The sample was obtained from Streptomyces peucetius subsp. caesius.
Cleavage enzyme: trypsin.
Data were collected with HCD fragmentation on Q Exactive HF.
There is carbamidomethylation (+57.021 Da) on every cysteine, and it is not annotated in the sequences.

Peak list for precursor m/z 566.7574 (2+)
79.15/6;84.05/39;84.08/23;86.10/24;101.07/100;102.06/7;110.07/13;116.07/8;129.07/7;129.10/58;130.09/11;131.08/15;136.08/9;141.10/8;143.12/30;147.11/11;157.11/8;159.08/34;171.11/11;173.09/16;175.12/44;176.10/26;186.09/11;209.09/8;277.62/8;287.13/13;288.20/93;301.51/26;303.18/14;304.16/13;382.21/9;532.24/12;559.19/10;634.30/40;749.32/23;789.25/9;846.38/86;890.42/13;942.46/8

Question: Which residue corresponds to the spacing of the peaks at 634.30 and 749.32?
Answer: The spacing of 115.02 matches aspartate (D), whose residue mass is 115.03.

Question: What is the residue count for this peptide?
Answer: Residues: 10.

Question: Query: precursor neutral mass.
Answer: First m/z − 1.00728, then × 2: 1131.500 Da.

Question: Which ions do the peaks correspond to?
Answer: 84.05 = Q-NH3 immonium; 86.10 = L/I immonium; 101.07 = Q immonium; 131.08 = a2; 157.11 = y1-H2O; 159.08 = b2; 175.12 = y1; 186.09 = internal-GQ; 287.13 = b3; 288.20 = y2; 559.19 = internal-PDACD; 634.30 = y5; 749.32 = y6; 846.38 = y7

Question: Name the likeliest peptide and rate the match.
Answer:
1. TGQPDACDIR [almost certain]

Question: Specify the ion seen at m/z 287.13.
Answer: It is b3 at m/z 287.13: the first 3 residues (TGQ), charge 1+.

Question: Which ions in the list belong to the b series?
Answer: b2 and b3.

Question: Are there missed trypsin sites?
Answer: Count: 0.

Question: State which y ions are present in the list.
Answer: y1, y2, y5, y6 and y7.